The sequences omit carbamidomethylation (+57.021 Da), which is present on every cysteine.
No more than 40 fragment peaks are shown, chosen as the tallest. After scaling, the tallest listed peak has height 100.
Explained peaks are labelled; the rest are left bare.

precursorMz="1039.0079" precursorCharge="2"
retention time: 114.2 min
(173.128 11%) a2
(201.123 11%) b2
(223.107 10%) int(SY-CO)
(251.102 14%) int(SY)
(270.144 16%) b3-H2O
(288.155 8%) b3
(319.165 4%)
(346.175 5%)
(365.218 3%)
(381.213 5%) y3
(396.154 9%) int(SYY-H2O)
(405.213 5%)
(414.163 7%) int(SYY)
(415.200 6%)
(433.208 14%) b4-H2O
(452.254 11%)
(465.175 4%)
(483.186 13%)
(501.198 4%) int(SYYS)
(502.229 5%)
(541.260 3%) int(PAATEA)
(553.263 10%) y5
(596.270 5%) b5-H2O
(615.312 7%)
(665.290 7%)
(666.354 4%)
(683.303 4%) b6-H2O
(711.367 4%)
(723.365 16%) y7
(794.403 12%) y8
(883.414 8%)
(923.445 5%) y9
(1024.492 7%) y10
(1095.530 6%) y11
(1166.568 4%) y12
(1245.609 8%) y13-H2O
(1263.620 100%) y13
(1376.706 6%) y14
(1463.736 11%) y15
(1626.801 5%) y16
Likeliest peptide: SISYYSIPAATEAGLGDFSK (prob. 99%)
PTMs: none
Calculated monoisotopic mass: 2076.0052 Da
Precursor error: -1.9 ppm
Matched intensity: 78%
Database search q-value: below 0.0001
Protein: Aconitate hydratase (acnA, Q5LR20)
Location: 22-41
Taxon: Ruegeria pomeroyi
Measured neutral mass: 2076.001 Da
Residues whose order the peaks leave open: S1-I2, G14-L15, G16-D17, F18-K20

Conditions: The study's record names Alteromonas macleodii and Ruegeria pomeroyi DSS-3. The sample: strain: DSS-3; material: cells; medium: acetate. Protein digestion was performed with trypsin. The instrument was Orbitrap Fusion.